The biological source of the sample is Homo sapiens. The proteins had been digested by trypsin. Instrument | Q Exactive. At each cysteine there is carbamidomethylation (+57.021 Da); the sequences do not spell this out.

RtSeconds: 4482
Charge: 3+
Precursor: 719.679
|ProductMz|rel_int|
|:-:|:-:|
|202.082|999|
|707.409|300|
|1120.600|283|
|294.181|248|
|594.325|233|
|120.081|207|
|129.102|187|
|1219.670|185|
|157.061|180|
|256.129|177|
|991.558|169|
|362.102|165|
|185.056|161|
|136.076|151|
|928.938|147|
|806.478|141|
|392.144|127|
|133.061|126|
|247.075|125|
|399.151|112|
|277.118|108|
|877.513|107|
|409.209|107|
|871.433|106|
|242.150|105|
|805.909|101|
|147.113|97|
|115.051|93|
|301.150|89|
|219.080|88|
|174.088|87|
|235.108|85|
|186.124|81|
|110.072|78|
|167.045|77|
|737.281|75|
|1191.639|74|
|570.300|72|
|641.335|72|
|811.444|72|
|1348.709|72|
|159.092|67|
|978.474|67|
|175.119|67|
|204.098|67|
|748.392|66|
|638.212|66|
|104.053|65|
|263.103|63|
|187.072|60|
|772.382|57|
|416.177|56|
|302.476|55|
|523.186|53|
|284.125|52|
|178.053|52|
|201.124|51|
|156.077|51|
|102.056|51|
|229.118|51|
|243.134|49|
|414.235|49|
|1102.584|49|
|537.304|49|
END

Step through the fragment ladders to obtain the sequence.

The precursor ion at m/z 719.679 carries charge 3+, so its neutral mass is 2156.015 Da.

The y ladder begins at 19.018 (water plus a proton) and is read from the C-terminus:
y1 147.113: +128.095 = K
y2 294.181: +147.068 = F
y3 409.209: +115.028 = D
y4 537.304: +128.095 = K
y5 594.325: +57.021 = G
y6 707.409: +113.084 = L/I
y7 806.478: +99.069 = V
y8 877.513: +71.035 = A
y9 991.558: +114.045 = N
y10 1120.600: +129.042 = E
y11 1219.670: +99.070 = V
y12 1348.709: +129.039 = E
Last y -> MH+ (whole peptide): 808.31 = an unresolved gap

b ions in order from the N-terminus, measured from a proton (1.007):
b2 202.082: +201.075 = possibly N + S
b3 301.150: +99.068 = V
b4 416.177: +115.027 = D

Given the precursor mass, the b ion at 416.177 and the y ion at 1348.709 break bonds that are 393.14 apart: an unresolved gap

Partial sequence: <201.075>VD<393.14>EVENAVLGKDFK. Read L as L or I.

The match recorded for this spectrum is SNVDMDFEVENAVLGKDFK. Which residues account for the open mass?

- SN: calculated 201.075, observed 201.075
- MDF: calculated 393.136, observed 393.14
Whole peptide: calculated 2156.010 Da, measured 2156.015.

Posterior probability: 0.99
Labelled peaks:
b2: 202.08
y6: 707.41
y10: 1120.60
y2: 294.18
y5: 594.33
imm. F: 120.08
y1-H2O: 129.10
y11: 1219.67
y9: 991.56
int DMD: 362.10
b2-NH3: 185.06
y16(2+): 928.94
y7: 806.48
int DFE: 392.14
int DM: 247.08
b4-NH3: 399.15
int FE: 277.12
y8: 877.51
y3: 409.21
y15(2+): 871.43
y14(2+): 805.91
y1: 147.11
b3: 301.15
int DM-CO: 219.08
a2: 174.09
int DF-CO: 235.11
int GK: 186.12
y12: 1348.71
y17(2+): 978.47
y13(2+): 748.39
imm. M: 104.05
int DF: 263.10
b4: 416.18
int MDFE: 523.19
b3-NH3: 284.13
int EV-CO: 201.12
imm. E: 102.06
int EV: 229.12
int LGKD: 414.24
y10-H2O: 1102.58
y4: 537.30